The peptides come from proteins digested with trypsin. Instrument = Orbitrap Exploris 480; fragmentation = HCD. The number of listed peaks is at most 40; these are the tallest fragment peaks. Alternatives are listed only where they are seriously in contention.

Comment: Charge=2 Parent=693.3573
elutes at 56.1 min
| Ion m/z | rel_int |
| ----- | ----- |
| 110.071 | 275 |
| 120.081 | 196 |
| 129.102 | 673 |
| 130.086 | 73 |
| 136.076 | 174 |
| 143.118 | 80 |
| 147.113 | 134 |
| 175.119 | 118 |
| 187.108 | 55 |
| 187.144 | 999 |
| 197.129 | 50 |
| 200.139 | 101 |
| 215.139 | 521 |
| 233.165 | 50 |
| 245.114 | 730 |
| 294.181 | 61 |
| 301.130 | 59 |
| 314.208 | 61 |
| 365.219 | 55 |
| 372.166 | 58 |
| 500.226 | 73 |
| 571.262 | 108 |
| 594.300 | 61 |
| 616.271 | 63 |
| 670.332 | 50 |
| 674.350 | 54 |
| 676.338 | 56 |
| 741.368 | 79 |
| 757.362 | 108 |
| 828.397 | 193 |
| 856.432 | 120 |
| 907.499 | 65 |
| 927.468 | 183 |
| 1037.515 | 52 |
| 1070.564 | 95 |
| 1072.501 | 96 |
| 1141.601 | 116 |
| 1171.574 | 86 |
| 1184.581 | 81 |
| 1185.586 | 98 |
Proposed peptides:
* TIVSGIAQHYAPE | 0.99
Modified residues: none | Elemental formula: C62H96N16O20 | Share of listed intensity explained: 56% | Bond coverage: 6 of 12 | Specificity: one end was not made by the enzyme
Annotated peaks:
ion	m/z
y2	245.114
y5	616.271
y10	1072.501
y11	1171.574
b2	215.139
b3	314.208
b9	907.499
b10	1070.564
b11	1141.601
b2-H2O	197.129
a2	187.144
VS internal	187.108
HY internal	301.130
HYA internal	372.166
AQHY internal	500.226
imm. H	110.071
imm. Y	136.076